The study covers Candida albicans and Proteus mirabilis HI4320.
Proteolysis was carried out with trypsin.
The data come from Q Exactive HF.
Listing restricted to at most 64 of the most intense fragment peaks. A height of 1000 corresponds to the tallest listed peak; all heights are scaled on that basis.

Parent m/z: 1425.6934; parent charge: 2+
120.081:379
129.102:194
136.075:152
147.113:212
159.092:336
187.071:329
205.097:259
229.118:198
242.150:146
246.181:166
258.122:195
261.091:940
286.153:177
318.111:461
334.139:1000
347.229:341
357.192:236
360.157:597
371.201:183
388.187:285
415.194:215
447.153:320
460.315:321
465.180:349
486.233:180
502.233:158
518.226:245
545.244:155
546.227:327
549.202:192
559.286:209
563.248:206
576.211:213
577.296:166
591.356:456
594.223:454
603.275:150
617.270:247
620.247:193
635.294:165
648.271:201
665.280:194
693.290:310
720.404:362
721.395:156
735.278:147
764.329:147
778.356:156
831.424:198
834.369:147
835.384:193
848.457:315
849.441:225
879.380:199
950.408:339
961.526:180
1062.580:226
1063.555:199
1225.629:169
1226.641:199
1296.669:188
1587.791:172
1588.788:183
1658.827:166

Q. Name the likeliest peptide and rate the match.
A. {"FGEMEVWALEAYGAAYTLQEMLTVK": "secure"}

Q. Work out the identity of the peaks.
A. [(120.08, "immonium F"), (129.10, "y1-H2O"), (136.08, "immonium Y"), (147.11, "y1"), (159.09, "immonium W"), (187.07, "int(GE)"), (205.10, "b2"), (229.12, "int(EV)"), (242.15, "int(LQ)"), (246.18, "y2"), (258.12, "int(WA)"), (261.09, "int(EM)"), (286.15, "int(VW)"), (318.11, "int(GEM)"), (334.14, "b3"), (347.23, "y3"), (357.19, "int(VWA)"), (360.16, "int(MEV)"), (447.15, "int(GEME)"), (460.32, "y4"), (465.18, "b4"), (486.23, "int(EVWA)"), (502.23, "int(LQEM)"), (576.21, "b5-H2O"), (591.36, "y5"), (594.22, "b5"), (693.29, "b6"), (720.40, "y6"), (831.42, "y7-NH3"), (848.46, "y7"), (879.38, "b7"), (950.41, "b8"), (961.53, "y8"), (1062.58, "y9"), (1225.63, "y10"), (1226.64, "y10+i"), (1296.67, "y11"), (1587.79, "y14"), (1588.79, "y14+i"), (1658.83, "y15")]

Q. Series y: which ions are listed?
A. y1, y2, y3, y4, y5, y6, y7, y8, y9, y10, y11, y14 and y15.